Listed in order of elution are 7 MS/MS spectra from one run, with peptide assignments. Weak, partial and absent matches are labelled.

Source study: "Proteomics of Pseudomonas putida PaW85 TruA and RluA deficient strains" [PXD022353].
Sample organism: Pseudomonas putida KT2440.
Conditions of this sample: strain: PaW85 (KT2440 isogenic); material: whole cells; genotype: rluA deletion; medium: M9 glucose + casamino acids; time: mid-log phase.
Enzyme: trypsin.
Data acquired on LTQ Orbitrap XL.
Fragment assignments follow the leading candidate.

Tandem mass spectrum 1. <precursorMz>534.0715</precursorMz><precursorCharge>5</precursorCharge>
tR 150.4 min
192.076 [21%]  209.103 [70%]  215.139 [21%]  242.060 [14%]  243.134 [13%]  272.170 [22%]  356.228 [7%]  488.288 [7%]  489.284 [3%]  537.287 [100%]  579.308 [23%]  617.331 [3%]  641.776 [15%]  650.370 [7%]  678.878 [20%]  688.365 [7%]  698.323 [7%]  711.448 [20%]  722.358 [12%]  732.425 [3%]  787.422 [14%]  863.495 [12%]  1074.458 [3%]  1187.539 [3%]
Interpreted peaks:
y4: 537.287
b2: 209.103
y9^2: 579.308
EL-CO internal: 215.139
b11^2: 641.776
y6: 787.422
EL internal: 243.134
b12^2: 698.323
y5: 650.370
What it could be:
- AHPTFFAEHDELLIEQHIPHQR as its M+1 isotope [good]

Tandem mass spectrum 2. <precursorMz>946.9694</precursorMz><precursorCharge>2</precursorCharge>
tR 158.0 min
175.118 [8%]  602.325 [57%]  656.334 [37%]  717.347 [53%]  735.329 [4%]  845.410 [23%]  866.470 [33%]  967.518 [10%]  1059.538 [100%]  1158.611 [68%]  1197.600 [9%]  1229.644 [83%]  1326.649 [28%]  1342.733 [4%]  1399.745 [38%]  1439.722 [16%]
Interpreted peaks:
y9: 1059.538
y11: 1229.644
y10: 1158.611
y5: 602.325
y6: 717.347
y13: 1399.745
y7: 845.410
y1: 175.118
b8: 735.329
y12: 1342.733
What it could be:
- GYDSAGLAVLTQN[Deamidated]GELQR [firm]

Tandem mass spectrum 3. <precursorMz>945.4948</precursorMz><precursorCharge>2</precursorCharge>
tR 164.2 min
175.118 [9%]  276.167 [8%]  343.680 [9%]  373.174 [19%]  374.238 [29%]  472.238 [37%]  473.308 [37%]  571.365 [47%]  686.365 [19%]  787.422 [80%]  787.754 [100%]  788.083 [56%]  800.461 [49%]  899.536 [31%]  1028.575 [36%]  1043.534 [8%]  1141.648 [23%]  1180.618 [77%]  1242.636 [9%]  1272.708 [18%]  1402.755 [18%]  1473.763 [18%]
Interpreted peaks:
y7: 800.461
y5: 571.365
y9: 1028.575
y8: 899.536
y10: 1141.648
y11: 1272.708
y1: 175.118
y2: 276.167
What it could be:
- SVTGAAEMLEVTQPVVTR as its M+2 isotope [good]

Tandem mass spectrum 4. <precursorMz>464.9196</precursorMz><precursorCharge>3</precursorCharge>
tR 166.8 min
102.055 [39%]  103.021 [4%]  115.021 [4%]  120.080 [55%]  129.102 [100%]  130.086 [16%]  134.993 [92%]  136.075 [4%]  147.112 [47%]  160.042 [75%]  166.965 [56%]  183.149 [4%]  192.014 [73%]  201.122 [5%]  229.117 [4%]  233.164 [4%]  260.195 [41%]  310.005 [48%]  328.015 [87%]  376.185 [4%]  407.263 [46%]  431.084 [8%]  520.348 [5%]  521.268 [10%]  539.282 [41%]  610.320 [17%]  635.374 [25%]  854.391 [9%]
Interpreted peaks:
y1-H2O: 129.102
Imm-F: 120.080
y1: 147.112
y3: 407.263
y2: 260.195
b5-H2O: 539.282
a1: 102.055
y5: 635.374
b6-H2O: 610.320
y1-NH3: 130.086
b8-H2O: 854.391
y4: 520.348
DLF internal: 376.185
What it could be:
- EDLKAAEDLFLK as its M+1 isotope [good]

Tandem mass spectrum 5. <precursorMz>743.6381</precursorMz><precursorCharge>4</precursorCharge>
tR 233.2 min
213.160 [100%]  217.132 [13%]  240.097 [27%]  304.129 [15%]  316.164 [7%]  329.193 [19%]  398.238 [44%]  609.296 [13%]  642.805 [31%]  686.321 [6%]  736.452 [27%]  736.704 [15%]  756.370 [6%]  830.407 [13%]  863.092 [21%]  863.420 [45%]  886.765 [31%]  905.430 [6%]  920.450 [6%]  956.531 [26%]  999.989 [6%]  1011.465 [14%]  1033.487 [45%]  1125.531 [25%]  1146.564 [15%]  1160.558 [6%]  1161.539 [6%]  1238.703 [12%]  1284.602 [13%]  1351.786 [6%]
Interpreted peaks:
b2: 213.160
y22^3+i: 863.420
y8: 1033.487
y23^3: 886.765
y22^3: 863.092
y3: 329.193
y9: 1146.564
y7: 905.430
y19^2: 1160.558
What it could be:
- VLVAGPLAEVEKTNDTWIQEYFHGPR as its M+2 isotope [fair]
- VLVAGPLAEVEKTN[Deamidated]DTWIQEYFHGPR as its M+1 isotope [speculative]
Either deamidation, or the instrument picked a heavier isotope.

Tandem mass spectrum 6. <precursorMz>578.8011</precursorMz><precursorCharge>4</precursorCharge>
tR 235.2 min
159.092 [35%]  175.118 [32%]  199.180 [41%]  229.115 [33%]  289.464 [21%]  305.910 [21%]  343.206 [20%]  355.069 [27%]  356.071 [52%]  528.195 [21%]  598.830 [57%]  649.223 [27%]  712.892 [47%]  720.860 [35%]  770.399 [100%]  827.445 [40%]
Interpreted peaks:
y13^2: 770.399
y10^2: 598.830
y12^2: 712.892
a2: 199.180
LD internal: 229.115
y1: 175.118
y3: 343.206
What it could be:
- LLDDAMLDDILRPENMIAPR as its M+1 isotope [good]

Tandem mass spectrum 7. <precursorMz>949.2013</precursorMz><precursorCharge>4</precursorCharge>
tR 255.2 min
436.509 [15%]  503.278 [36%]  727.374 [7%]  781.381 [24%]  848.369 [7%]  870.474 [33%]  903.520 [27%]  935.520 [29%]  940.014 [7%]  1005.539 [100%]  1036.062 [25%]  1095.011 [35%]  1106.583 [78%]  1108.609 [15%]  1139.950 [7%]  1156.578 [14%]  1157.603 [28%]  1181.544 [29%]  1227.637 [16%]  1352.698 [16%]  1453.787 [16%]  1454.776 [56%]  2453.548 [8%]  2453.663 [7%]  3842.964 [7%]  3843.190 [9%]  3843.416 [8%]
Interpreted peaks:
y8: 1005.539
y9: 1106.583
y8^2: 503.278
What it could be:
- DHFQSLQQHWDANEMDKISEFVTPQMLEFLK as its M+2 isotope [tentative]